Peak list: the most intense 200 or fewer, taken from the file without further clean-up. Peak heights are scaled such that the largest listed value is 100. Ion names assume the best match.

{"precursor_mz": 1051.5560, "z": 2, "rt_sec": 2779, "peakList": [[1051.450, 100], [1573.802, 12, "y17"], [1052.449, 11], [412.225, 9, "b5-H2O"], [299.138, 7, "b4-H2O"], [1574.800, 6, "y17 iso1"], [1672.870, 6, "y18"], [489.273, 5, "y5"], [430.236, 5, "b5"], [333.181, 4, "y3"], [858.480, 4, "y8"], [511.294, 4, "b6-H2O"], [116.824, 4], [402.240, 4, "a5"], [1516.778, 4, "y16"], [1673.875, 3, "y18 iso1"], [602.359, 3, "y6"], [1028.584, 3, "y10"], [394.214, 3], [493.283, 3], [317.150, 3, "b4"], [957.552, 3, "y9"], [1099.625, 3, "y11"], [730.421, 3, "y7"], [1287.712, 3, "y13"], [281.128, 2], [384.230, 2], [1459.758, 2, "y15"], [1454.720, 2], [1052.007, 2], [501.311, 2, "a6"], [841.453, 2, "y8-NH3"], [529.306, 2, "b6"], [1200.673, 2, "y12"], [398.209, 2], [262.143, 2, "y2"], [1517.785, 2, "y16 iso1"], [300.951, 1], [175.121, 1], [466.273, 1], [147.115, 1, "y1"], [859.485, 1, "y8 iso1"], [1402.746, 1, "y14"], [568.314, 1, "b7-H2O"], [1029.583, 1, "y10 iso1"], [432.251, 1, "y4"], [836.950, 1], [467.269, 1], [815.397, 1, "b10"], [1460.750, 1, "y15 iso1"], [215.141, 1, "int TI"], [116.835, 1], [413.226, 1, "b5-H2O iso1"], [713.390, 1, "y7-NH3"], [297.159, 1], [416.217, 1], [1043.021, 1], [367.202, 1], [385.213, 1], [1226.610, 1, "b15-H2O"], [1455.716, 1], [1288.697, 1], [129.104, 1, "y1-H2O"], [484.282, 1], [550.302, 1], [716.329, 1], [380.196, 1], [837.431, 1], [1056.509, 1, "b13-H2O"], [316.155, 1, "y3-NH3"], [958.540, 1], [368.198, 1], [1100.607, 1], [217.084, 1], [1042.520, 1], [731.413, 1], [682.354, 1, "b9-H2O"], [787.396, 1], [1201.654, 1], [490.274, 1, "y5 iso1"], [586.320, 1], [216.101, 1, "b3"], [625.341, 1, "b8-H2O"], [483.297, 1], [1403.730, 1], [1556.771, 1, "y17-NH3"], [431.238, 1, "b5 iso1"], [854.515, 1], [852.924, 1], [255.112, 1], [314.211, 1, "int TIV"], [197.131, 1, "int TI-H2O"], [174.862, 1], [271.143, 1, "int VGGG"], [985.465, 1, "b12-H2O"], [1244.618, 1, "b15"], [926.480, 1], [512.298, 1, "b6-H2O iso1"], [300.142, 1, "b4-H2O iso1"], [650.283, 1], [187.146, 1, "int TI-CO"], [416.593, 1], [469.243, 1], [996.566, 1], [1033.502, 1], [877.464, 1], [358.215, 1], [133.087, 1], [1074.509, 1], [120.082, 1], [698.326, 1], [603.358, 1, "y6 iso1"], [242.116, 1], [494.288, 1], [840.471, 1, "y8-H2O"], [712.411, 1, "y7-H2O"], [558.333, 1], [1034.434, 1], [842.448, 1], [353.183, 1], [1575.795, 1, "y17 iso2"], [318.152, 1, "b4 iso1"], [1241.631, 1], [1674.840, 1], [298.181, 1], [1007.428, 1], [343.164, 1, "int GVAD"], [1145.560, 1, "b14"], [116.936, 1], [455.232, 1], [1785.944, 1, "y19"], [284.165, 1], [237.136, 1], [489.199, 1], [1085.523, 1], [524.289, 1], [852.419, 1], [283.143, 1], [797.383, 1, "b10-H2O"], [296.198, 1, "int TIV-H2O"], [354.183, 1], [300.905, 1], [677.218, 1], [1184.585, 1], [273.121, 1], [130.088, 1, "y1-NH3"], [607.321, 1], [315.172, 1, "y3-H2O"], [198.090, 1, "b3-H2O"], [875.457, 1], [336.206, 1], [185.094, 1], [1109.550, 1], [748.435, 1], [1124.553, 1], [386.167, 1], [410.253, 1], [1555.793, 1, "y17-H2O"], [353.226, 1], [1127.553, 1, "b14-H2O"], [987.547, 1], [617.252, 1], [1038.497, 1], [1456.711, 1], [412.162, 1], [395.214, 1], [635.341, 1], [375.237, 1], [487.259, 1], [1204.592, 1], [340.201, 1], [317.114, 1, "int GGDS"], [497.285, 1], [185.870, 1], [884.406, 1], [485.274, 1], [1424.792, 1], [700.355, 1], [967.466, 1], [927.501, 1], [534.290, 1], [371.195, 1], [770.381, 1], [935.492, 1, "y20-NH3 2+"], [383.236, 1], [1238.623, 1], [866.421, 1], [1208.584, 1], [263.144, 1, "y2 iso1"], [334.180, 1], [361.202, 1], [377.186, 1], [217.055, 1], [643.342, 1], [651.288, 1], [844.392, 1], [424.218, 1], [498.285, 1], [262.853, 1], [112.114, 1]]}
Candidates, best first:
* GGTTIVGGGDSTAAVQQLGVADK - 0.99
Modifications: none
Elemental formula: C87H148N26O34
Calculated mass: 2101.0651 Da
Error: +15.4 ppm
Intensity explained: 42%
Bond coverage: 20 of 22
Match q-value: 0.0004
Observed mass: 2101.097 Da
Peptide ends: one end was not made by the enzyme
Order taken from the database: G1-T3

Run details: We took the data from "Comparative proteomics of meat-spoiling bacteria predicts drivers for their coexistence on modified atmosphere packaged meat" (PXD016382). Sample details: material: bacterial cells; medium: meat simulation medium; time: exponential growth phase. Proteolysis was carried out with trypsin. The spectra come from Q Exactive HF-X, and fragmentation was by HCD.